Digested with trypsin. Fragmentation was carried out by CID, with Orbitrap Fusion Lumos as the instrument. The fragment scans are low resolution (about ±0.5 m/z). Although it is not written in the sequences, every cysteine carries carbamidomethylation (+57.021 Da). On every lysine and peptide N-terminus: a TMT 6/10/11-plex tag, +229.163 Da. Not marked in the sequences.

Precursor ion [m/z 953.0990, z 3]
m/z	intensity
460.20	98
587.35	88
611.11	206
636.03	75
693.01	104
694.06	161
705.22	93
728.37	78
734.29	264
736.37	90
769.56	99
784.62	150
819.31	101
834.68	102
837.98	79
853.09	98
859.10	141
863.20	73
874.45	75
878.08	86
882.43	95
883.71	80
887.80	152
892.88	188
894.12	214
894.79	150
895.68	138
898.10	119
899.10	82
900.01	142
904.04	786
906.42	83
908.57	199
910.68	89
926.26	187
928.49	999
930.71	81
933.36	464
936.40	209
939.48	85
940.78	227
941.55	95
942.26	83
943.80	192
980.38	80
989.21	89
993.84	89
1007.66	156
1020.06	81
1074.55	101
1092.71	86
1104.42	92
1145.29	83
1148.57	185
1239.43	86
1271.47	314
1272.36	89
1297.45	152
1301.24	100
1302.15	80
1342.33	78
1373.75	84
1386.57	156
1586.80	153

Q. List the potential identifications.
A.
- DM[Oxidation]NQPSSSFFSIS[Phospho]PTSNSSATIAR - 0.95

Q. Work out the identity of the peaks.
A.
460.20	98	y4
587.35	88	y12-98^2+
611.11	206	?
636.03	75	y12^2+
693.01	104	y13^2+
694.06	161	?
705.22	93	y7
728.37	78	?
734.29	264	b4
736.37	90	y14^2+
769.56	99	?
784.62	150	?
819.31	101	y8
834.68	102	y16-98^2+
837.98	79	?
853.09	98	?
859.10	141	?
863.20	73	?
874.45	75	y16-18^2+
878.08	86	?
882.43	95	?
883.71	80	y16^2+
887.80	152	?
892.88	188	?
894.12	214	?
894.79	150	?
895.68	138	?
898.10	119	?
899.10	82	?
900.01	142	?
904.04	786	?
906.42	83	y9
908.57	199	?
910.68	89	?
926.26	187	?
928.49	999	?
930.71	81	?
933.36	464	?
936.40	209	?
939.48	85	?
940.78	227	?
941.55	95	?
942.26	83	?
943.80	192	?
980.38	80	?
989.21	89	?
993.84	89	?
1007.66	156	y10
1020.06	81	b16^2+
1074.55	101	?
1092.71	86	?
1104.42	92	y11
1145.29	83	?
1148.57	185	?
1239.43	86	b9
1271.47	314	y12
1272.36	89	y12 isotope
1297.45	152	?
1301.24	100	?
1302.15	80	?
1342.33	78	b23^2+
1373.75	84	y14-98
1386.57	156	b10
1586.80	153	b12